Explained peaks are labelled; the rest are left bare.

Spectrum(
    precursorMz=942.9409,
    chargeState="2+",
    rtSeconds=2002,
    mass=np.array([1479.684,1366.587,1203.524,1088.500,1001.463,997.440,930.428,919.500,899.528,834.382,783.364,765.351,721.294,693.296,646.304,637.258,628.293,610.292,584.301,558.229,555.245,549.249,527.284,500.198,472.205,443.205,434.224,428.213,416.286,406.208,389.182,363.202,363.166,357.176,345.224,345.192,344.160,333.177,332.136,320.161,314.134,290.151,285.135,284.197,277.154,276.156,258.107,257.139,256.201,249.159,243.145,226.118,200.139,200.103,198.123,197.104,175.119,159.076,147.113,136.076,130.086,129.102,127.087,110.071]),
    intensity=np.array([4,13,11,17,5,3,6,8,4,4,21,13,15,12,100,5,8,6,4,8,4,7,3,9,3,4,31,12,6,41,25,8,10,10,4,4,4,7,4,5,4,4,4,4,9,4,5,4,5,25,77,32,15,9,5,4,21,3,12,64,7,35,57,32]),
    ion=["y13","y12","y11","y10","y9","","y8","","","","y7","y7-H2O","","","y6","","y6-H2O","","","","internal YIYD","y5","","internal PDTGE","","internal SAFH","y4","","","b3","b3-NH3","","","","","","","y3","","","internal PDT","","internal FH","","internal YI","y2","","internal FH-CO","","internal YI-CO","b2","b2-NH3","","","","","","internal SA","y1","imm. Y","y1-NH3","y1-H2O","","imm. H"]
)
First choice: (+43.01)-AKYIYDSAFHPDTGEK
Assignment confidence: 0.99
Formula: C85H121N21O28
Mass error: -0.9 ppm
Intensity explained: 70%
Bond coverage: 14 of 15
Observed mass: 1883.867 Da
Residues whose order the peaks leave open: A1-K2

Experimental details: Source species: Homo sapiens. Sample details: clinical group: histologically normal; time: adult; material: CD4+ T cells; extract: SDS-PAGE gel protein fractionation; method: gel fractionation, LTQ Orbitrap Velos; fraction: 19. The protease here was trypsin. Tandem mass spectra were obtained by HCD.